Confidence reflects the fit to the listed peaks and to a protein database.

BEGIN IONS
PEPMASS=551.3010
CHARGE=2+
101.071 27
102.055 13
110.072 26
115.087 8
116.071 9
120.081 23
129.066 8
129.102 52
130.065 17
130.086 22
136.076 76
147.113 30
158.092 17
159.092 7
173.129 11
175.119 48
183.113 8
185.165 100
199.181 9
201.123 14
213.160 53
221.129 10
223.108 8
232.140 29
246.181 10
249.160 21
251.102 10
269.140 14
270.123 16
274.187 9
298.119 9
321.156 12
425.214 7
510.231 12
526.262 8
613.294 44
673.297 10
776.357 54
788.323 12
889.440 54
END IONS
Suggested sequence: LVIYSTSYR
P(correct): 99%
Modifications: none
Molecular formula: C51H80N12O15
Monoisotopic mass: 1100.5866 Da
Error: +0.8 ppm
Cleavages seen: 6 of 8
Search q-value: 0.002
Protein match: Ig-like domain-containing protein (A0ABK0M4U1)
Neutral mass: 1100.587 Da
Assigned peaks: {"136.076": "Imm-Y", "158.092": "y1-NH3", "175.119": "y1", "185.165": "a2", "213.160": "b2", "223.108": "internal YS-CO", "251.102": "internal YS", "321.156": "y2-NH3", "425.214": "y3", "526.262": "y4", "613.294": "y5", "776.357": "y6", "889.440": "y7"}

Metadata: The sample was sourced from Rattus norvegicus. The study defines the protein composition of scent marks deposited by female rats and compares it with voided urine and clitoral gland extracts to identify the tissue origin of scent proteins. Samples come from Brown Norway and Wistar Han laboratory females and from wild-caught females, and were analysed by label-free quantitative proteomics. Conditions of this sample: method: nanoLC-MS/MS, data-dependent acquisition, label-free. Digestion was done with trypsin.